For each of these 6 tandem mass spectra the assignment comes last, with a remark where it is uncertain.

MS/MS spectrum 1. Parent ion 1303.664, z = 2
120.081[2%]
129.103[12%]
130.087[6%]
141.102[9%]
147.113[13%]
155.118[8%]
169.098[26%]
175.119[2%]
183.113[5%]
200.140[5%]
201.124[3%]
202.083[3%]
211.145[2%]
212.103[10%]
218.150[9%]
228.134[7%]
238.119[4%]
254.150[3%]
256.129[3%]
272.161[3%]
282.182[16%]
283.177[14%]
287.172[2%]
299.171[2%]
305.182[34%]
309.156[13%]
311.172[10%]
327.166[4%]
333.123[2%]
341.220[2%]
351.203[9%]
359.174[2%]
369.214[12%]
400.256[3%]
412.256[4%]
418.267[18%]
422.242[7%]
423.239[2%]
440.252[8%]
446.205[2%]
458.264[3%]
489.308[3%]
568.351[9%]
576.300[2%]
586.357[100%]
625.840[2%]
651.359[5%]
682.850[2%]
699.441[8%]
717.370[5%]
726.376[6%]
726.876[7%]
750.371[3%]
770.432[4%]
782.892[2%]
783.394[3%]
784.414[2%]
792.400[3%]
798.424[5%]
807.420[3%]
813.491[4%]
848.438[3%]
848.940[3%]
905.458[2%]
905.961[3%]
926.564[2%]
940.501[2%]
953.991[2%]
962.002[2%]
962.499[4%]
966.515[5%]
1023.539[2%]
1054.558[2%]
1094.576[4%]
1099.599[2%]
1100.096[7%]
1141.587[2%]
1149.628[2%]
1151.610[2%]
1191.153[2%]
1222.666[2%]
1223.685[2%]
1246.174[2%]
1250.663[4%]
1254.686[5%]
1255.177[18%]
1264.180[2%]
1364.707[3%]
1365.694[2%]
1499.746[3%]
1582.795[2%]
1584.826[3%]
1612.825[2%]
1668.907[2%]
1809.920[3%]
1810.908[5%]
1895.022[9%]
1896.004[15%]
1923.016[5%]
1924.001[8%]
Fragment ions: 120.081 (imm F), 129.103 (y1-H2O+), 130.087 (y1-NH3+), 141.102 (int. PA-CO), 147.113 (y1+), 169.098 (int. PA), 200.140 (y2-H2O+), 201.124 (y2-NH3+), 202.083 (int. NS), 211.145 (int. IP), 212.103 (b3-H3PO4+), 218.150 (y2+), 228.134 (int. LN), 254.150 (int. ALS-H2O), 272.161 (int. ALS), 282.182 (int. IPA), 287.172 (y3-H2O+), 305.182 (y3+), 311.172 (b4-H3PO4+), 333.123 (int. NSM), 341.220 (int. LNI), 359.174 (int. MLN), 369.214 (int. PALS), 400.256 (y4-H2O+), 418.267 (y4+), 440.252 (int. PALSA), 446.205 (int. NSML), 489.308 (y5+), 568.351 (y6-H2O+), 576.300 (b13-H3PO4++), 586.357 (y6+), 625.840 (b14-H3PO4++), 651.359 (b7-H3PO4+), 699.441 (y7+), 726.376 (b16-H3PO4++), 726.876 (b16-H3PO4++ 13C), 798.424 (b8-H3PO4+), 813.491 (y8+), 848.438 (b18-H3PO4++), 848.940 (b18-H3PO4++ 13C), 905.458 (b19-H3PO4++), 905.961 (b19-H3PO4++ 13C), 926.564 (y9+), 962.002 (b20-H3PO4++), 962.499 (b20-H3PO4++ 13C), 966.515 (b10-H3PO4+), 1023.539 (b11-H3PO4+), 1094.576 (b12-H3PO4+), 1099.599 (y22++), 1250.663 (b14-H3PO4+), 1254.686 (parent-H3PO4++), 1364.707 (b15-H3PO4+), 1582.795 (b17-H3PO4+), 1809.920 (b19-H3PO4+), 1810.908 (b19-H3PO4+ 13C)
ID: AGT(ph)VPSRFPAGAGVNSMLNIPALSAK (90%); or AGTVPS(ph)RFPAGAGVNSMLNIPALSAK (5%)
Too few site-determining ions to place the modification firmly.
PTMs: phosphorylation on T3 | Bond coverage: 10 of 25

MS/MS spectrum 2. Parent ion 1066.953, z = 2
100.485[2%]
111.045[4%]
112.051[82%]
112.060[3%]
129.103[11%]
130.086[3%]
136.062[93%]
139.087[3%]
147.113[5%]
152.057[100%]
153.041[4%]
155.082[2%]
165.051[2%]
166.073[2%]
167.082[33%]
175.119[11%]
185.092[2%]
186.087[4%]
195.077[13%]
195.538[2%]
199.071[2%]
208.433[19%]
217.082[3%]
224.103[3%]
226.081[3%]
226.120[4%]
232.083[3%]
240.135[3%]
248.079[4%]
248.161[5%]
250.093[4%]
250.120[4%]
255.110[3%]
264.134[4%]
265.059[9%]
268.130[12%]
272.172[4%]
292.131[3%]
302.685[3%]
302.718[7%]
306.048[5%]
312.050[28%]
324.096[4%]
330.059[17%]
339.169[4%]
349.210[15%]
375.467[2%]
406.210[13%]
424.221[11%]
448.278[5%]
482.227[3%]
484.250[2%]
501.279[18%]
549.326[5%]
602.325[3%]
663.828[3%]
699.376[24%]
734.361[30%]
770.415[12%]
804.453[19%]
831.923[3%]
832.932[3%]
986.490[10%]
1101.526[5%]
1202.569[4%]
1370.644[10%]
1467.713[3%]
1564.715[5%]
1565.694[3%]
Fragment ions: 175.119 (y1+), 186.087 (b2+), 255.110 (b3-H2O+), 484.250 (y4-NH3+), 501.279 (y4+), 602.325 (y5+), 699.376 (y6+), 734.361 (y14++), 770.415 (y7+), 986.490 (y9+), 1101.526 (y10+), 1202.569 (y11+), 1370.644 (y13+), 1467.713 (y14+)
ID: ANSEPS(ph)PPATDSEAPTPQTR (55%); or ANS(ph)EPSPPATDSEAPTPQTR (35%)
Too few site-determining ions to place the modification firmly.

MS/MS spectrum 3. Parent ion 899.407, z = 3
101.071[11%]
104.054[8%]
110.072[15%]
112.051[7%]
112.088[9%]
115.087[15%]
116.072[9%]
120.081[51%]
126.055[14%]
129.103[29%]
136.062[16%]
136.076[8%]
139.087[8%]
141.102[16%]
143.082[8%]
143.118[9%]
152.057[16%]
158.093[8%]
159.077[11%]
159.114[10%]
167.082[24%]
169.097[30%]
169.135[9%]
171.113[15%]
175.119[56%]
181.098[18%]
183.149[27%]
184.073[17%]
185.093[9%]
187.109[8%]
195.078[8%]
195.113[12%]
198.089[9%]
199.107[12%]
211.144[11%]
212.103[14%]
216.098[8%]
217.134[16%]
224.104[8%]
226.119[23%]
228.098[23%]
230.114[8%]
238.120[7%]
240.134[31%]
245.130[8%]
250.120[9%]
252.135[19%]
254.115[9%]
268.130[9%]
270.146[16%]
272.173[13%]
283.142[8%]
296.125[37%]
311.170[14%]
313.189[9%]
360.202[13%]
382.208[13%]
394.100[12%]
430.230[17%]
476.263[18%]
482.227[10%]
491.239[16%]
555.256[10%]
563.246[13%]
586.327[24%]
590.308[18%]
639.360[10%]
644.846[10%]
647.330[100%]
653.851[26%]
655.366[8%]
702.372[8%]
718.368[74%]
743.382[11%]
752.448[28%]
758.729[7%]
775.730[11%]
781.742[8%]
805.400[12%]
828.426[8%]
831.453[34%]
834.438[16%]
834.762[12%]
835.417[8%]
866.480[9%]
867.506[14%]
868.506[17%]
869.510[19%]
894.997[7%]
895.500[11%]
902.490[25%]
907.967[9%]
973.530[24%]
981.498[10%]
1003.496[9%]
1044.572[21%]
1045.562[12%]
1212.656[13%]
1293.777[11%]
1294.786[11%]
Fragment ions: 104.054 (imm M), 112.088 (imm R-NH3), 158.093 (y1-NH3+), 159.114 (a2+), 169.097 (b2-H2O+), 175.119 (y1+), 187.109 (b2+), 212.103 (int. AAS-H2O), 230.114 (int. AAS), 240.134 (int. PAA), 283.142 (int. NPA), 311.170 (int. PAAA), 313.189 (int. AIAG), 360.202 (y3+), 382.208 (int. PAAAA), 394.100 (int. EPS(ph)), 482.227 (b5-H2O+), 491.239 (y4+), 590.308 (y5+), 647.330 (y6+), 718.368 (y7+), 831.453 (y8+), 902.490 (y9+), 973.530 (y10+), 1044.572 (y11+), 1212.656 (y13+)
ID: SVPSEPS(ph)T(ph)PVAASNPAAAAIAGVMANR (20%); or SVPSEPST(ph)PVAAS(ph)NPAAAAIAGVMANR (15%); or SVPS(ph)EPST(ph)PVAASNPAAAAIAGVMANR (15%); or SVPSEPS(ph)TPVAAS(ph)NPAAAAIAGVMANR (10%)
Too few site-determining ions to place the modification firmly.

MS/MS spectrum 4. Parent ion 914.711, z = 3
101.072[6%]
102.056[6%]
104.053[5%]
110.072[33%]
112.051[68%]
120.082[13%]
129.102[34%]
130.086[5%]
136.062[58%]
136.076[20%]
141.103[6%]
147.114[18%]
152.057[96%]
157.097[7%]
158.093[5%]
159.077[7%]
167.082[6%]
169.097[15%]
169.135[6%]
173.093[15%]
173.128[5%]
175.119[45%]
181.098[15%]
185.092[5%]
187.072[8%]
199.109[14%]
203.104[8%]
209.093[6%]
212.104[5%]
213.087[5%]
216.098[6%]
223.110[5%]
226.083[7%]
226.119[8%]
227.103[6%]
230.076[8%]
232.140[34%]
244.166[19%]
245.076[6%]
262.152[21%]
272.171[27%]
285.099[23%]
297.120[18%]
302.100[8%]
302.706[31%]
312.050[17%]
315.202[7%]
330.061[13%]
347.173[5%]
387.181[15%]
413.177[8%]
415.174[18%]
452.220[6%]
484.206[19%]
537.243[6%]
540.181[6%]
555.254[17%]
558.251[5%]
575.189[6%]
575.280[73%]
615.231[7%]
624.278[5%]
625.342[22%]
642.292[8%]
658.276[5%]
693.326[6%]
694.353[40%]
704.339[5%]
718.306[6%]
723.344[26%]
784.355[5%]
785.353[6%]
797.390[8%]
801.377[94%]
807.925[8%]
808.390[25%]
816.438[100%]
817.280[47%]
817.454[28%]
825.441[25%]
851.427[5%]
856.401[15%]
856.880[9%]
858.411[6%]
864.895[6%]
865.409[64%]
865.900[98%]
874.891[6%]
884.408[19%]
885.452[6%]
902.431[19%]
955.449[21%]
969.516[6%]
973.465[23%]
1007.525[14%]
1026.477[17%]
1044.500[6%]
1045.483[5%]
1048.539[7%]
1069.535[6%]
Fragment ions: 102.056 (imm E), 104.053 (imm M), 110.072 (imm H), 158.093 (y1-NH3+), 175.119 (y1+), 262.152 (y2+), 413.177 (b4+), 537.243 (b6-H2O+), 555.254 (b6+), 558.251 (y5-NH3+), 575.280 (y5+), 624.278 (b7-H2O+), 642.292 (b7+), 658.276 (b13++), 723.344 (b8-H2O+), 784.355 (y7-NH3+), 801.377 (y7+), 884.408 (y8-H2O+), 902.431 (y8+), 955.449 (y9-H2O+), 973.465 (y9+), 1026.477 (y10-H2O+), 1044.500 (y10+)
ID: SSHTAASVTEDNDAT(ph)MAATPEPSESR (75%); or SSHTAASVT(ph)EDNDATMAATPEPSESR (5%)
Too few site-determining ions to place the modification firmly.

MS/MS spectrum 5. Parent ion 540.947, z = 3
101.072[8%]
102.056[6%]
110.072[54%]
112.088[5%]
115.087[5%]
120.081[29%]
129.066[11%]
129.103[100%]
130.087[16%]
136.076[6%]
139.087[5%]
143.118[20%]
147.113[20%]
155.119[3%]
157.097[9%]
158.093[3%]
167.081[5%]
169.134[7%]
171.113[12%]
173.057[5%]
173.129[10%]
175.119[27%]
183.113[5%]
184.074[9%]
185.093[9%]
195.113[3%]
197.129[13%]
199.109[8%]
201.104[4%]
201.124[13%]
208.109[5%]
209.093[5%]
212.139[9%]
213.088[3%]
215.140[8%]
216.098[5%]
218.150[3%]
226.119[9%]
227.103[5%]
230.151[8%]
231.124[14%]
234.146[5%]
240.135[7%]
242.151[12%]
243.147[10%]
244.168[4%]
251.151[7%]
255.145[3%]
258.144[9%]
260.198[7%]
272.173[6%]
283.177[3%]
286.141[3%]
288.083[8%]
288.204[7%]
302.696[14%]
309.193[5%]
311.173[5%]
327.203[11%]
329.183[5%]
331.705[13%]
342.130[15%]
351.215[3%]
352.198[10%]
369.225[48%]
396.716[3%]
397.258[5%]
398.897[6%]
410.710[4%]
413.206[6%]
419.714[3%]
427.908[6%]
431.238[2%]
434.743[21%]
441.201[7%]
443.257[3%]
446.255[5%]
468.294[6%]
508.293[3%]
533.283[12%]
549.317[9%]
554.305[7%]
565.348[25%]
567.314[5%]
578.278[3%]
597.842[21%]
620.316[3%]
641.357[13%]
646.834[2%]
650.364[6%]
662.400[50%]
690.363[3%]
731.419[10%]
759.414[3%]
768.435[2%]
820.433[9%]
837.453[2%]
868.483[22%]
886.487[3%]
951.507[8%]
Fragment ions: 101.072 (a2+), 110.072 (imm H), 112.088 (imm R-NH3), 129.066 (b2+), 158.093 (y1-NH3+), 175.119 (y1+), 240.135 (int. GLS-H2O), 242.151 (b3+), 255.145 (y2-NH3+), 258.144 (int. GLS), 272.173 (y2+), 283.177 (y5++), 286.141 (int. SPT), 309.193 (int. PTK-H2O), 311.173 (b4-H2O+), 327.203 (int. PTK), 329.183 (b4+), 331.705 (y6++), 351.215 (y3-H2O+), 352.198 (y3-NH3+), 369.225 (y3+), 431.238 (b9-H3PO4++), 434.743 (y8-H3PO4++), 468.294 (y4+), 508.293 (parent-H3PO4+++), 549.317 (y10-H3PO4++), 565.348 (y5+), 597.842 (y11-H3PO4++), 641.357 (y12-H3PO4++), 646.834 (y11++), 662.400 (y6+), 731.419 (y7-H3PO4+), 868.483 (y8-H3PO4+)
ID: AGLSPTKHS(ph)PPVPPR (99%)
PTMs: phosphorylation on S9 | Bond coverage: 9 of 14

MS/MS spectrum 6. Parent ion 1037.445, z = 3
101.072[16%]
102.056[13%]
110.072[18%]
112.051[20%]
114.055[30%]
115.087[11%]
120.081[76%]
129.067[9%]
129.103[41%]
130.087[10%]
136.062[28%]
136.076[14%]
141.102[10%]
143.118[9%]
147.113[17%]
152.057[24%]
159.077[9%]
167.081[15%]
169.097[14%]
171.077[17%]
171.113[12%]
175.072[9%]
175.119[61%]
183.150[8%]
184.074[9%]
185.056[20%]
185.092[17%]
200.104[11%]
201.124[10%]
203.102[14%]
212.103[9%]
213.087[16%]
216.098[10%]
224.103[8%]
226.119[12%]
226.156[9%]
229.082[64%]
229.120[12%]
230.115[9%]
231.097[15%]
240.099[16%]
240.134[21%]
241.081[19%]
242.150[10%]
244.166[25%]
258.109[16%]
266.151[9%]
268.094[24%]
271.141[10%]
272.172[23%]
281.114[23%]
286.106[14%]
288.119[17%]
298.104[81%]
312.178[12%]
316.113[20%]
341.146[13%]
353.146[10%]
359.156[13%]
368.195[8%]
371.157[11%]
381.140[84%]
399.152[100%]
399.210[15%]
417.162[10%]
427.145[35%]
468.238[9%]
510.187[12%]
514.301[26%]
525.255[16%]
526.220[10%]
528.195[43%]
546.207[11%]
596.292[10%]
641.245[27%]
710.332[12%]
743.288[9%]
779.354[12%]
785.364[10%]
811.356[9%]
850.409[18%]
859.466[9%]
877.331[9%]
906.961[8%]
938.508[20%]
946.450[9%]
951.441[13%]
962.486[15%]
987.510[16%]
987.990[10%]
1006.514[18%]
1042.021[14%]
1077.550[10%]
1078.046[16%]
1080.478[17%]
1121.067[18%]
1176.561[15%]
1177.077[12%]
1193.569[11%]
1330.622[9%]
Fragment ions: 101.072 (imm Q), 102.056 (imm E), 110.072 (imm H), 114.055 (b1+), 175.119 (y1+), 212.103 (int. SAA-H2O), 229.082 (b2+), 230.115 (int. SAA), 271.141 (int. AAQ), 288.119 (a3+), 298.104 (b3-H2O+), 312.178 (y2+), 316.113 (b3+), 341.146 (int. TEQ-H2O), 359.156 (int. TEQ), 399.152 (b4-H2O+), 399.210 (y3+), 417.162 (b4+), 525.255 (y5-H3PO4+), 528.195 (b5-H2O+), 546.207 (b5+), 596.292 (y6-H3PO4+), 710.332 (y7-H3PO4+), 743.288 (b7-H2O+), 877.331 (y8-H3PO4+)
ID: (ac)-ADSTEQSAAAQLLQQHLETAS(ph)NAGS(ph)SHR (75%); or (ac)-ADSTEQSAAAQLLQQHLET(ph)ASNAGS(ph)SHR (10%)
Too few site-determining ions to place the modification firmly.

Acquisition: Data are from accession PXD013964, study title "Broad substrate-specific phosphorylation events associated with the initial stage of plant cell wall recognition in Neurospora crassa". The sample derives from Neurospora crassa. Proteolysis: trypsin. MS used: Q Exactive.